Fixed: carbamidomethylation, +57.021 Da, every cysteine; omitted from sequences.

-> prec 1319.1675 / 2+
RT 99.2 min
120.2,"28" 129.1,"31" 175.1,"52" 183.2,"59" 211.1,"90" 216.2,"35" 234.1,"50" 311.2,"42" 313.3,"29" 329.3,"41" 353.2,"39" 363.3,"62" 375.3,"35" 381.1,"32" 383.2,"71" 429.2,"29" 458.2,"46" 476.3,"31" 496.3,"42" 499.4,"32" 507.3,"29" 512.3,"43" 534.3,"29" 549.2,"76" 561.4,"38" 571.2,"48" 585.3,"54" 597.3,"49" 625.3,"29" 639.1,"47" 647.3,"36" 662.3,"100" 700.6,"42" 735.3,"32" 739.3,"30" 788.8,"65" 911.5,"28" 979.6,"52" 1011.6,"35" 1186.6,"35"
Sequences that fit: {"FLNTLYTMGPSPEPNITVLWSEK": "90%"}
Mods: none
Chemical formula: C122H185N27O36S
Calculated mass: 2636.3196 Da
Error: +0.3 ppm
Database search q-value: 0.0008
What each peak is: y5 662.3 | y4 549.2 | y3 363.3 | b4-H2O 458.2 | y10 1186.6 | b3 375.3 | b6-NH3 735.3 | b4 476.3 | y1-H2O 129.1

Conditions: The protease used was trypsin. Mass spectrometer used: Orbitrap Fusion Lumos. Expect fragment mass errors of up to 0.5 m/z.